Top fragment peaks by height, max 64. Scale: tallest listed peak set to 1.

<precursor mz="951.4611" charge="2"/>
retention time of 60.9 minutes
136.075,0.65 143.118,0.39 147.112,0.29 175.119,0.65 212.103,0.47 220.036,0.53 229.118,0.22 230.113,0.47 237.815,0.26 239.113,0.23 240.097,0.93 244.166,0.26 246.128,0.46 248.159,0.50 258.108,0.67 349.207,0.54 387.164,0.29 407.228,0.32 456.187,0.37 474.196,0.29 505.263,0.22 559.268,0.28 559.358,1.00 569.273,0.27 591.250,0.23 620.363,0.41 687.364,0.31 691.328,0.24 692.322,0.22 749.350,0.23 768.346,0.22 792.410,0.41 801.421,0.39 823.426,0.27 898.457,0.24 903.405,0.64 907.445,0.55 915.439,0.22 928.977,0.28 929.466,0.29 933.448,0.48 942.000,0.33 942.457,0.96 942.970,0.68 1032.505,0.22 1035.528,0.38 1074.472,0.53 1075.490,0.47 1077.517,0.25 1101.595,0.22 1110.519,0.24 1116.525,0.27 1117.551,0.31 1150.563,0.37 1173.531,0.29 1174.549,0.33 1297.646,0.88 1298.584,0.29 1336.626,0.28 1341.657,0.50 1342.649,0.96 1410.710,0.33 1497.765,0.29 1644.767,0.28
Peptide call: E[Carbamidomethyl]AFSLFDKDGDGTITTK
Est. probability: 40%
Also possible: [Carbamidomethyl]-EAFSLFDKDGDGTITTK - 5%
Measured neutral mass: 1900.908 Da
Peak identities (best match): y1 at 147.112, a2 at 230.113, b2-18 at 240.097, y2 at 248.159, b2 at 258.108, y3 at 349.207, b3-18 at 387.164, b4-18 at 474.196, y6 at 620.363, b14-18^2+ at 768.346, y8 at 792.410, y9 at 907.445, precursor-18^2+ at 942.457, y10 at 1035.528, b9 at 1110.519, y11 at 1150.563, y12 at 1297.646, y13 at 1410.710, y14 at 1497.765

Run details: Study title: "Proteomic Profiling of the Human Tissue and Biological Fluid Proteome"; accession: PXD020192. This one is from Homo sapiens. Sample conditions: material: frontal cortex; clinical group: normal. Peptides were generated by digestion with trypsin. The spectra come from Q Exactive HF, and fragmentation was by HCD.